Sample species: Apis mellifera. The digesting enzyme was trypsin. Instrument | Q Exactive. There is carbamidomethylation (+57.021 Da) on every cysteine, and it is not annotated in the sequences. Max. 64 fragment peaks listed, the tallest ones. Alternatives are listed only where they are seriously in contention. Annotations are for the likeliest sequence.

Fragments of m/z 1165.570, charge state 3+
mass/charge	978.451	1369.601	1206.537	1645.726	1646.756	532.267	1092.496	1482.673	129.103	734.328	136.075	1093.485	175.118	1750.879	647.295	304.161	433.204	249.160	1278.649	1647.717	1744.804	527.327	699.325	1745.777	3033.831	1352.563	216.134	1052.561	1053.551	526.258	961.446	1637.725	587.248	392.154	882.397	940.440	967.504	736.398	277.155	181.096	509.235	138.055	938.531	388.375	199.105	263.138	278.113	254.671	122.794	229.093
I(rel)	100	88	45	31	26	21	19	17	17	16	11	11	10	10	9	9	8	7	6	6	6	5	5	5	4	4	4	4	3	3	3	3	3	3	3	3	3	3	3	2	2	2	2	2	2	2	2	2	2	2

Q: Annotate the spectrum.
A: Imm-Y 136.08, y(1) 175.12, b(4)-NH3++ 199.11, SK internal 216.13, NN internal 229.09, YI-CO internal 249.16, VY internal 263.14, YI internal 277.16, YN internal 278.11, y(2) 304.16, YNN internal 392.15, y(3) 433.20, PTVNN internal 526.26, b(5) 527.33, y(4) 532.27, y(5) 647.30, y(6) 734.33, b(9) 938.53, y(8) 978.45, b(10) 1052.56, y(9) 1092.50, y(10) 1206.54, b(12) 1278.65, y(11)-NH3 1352.56, y(11) 1369.60, y(12) 1482.67, y(13) 1645.73, y(14) 1744.80, b(17) 1750.88

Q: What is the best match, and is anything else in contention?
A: TSKPLPTVNNPESTGNLVYIYNNPFSDVEER
Match probability: 0.99
Other contenders: none in contention